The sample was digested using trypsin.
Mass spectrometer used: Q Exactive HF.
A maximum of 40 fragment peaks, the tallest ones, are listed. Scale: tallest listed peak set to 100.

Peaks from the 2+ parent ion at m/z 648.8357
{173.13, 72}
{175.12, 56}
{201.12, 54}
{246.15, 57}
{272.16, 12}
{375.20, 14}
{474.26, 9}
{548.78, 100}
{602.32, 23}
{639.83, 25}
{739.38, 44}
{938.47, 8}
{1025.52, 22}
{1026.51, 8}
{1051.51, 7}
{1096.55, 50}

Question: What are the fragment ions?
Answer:
| m/z | ion |
|---|---|
| 175.12 | y1 |
| 246.15 | y2 |
| 375.20 | y3 |
| 474.26 | y4 |
| 602.32 | y5 |
| 739.38 | y6 |
| 938.47 | y8 |
| 1025.52 | y9 |
| 1096.55 | y10 |
| 548.78 | y10++ |
| 201.12 | b2 |
| 272.16 | b3 |
| 1051.51 | b10 |
| 173.13 | a2 |
| 639.83 | prec-H2O++ |

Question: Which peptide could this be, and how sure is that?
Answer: SIASAQHQVEAR
Conf.: 99%
Could also be: none in contention

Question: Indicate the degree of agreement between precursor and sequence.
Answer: Calculation gives m/z 648.8364, hence an error of -1.1 ppm.

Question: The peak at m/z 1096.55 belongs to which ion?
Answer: Ion y10 is the peak at m/z 1096.55: the last 10 residues (ASAQHQVEAR), charge 1+.